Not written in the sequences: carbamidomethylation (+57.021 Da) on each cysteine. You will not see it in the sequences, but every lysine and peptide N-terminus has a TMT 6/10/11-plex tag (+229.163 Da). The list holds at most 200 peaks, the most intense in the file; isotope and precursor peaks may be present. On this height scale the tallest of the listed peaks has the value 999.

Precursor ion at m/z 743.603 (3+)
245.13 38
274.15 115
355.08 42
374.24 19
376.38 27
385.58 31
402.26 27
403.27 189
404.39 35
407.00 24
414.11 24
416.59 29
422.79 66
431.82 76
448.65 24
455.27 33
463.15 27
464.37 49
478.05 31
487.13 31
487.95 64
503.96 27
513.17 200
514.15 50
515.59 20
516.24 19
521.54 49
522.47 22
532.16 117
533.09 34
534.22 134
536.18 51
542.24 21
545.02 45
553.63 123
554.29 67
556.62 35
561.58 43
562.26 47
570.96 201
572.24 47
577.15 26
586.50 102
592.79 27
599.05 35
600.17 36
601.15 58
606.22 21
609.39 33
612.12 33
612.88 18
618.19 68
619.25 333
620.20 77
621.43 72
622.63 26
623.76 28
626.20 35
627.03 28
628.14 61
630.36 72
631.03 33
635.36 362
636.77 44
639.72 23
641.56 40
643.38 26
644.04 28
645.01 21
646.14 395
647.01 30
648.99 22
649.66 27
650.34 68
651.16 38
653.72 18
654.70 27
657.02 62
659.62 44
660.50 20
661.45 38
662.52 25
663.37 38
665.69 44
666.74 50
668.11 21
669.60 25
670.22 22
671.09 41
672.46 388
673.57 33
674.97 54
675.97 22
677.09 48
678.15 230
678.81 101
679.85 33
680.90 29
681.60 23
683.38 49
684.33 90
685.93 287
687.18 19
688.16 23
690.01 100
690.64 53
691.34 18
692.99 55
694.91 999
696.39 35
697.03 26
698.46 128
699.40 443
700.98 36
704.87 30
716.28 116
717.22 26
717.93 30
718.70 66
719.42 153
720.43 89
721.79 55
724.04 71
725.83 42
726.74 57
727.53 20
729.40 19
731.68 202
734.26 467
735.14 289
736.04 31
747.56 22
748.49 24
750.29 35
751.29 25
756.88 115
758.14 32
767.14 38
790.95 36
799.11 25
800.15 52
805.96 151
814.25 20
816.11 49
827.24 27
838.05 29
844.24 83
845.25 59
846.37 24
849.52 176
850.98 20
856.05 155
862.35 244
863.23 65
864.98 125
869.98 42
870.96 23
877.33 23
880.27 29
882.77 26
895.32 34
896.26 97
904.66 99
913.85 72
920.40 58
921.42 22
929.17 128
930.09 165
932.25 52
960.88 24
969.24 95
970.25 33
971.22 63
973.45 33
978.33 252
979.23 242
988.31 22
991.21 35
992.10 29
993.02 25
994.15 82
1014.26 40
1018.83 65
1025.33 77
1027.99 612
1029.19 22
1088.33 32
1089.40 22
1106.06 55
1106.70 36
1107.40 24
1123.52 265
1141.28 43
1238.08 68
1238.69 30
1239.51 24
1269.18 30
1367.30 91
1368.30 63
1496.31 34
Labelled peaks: y2 274.15, b2 402.26, y3 403.27, y3 isotope 404.39, b7-H3PO4(2+) 513.17, y4 532.16, y4 isotope 533.09, y9(2+) 553.63, b8-H3PO4(2+) 570.96, y5 619.25, y5 isotope 620.20, b9-H3PO4(2+) 635.36, b9(2+) 684.33, b10-H3PO4(2+) 699.40, y6-H2O 716.28, y6 734.26, y6 isotope 735.14, b11-H3PO4(2+) 756.88, b11(2+) 805.96, b12(2+) 849.52, y7 862.35, y7 isotope 863.23, b13-H3PO4(2+) 864.98, b6-H3PO4 896.26, b14-H3PO4(2+) 929.17, b14-H2O(2+) 969.24, b14(2+) 978.33, b6 994.15, b7-H3PO4 1025.33, b15(2+) 1027.99, b9 1367.30, b9 isotope 1368.30
Match: GDS[Phospho]ES[Phospho]EEDEQDSEEVR 99%
PTMs: phosphorylation on S3 and phosphorylation on S5
Molecular formula: C77[13C]4H128N21[15N]O47P2
Intensity explained: 36%
Protein match: Splicing factor C9orf78 (C9orf78, Q9NZ63)
Order not shown by the fragments: G1-D2, S3-E6, D8-E9

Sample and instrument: This one is from Homo sapiens. Conditions of this sample: strain: HEK293T; material: cells; extract: phosphopeptide enrichment (Fe-NTA); fraction: 1. Cleaved with trypsin. For these measurements the instrument was Orbitrap Fusion Lumos and fragmentation was done by CID. Low-resolution MS/MS; allow 0.5 m/z on fragment masses.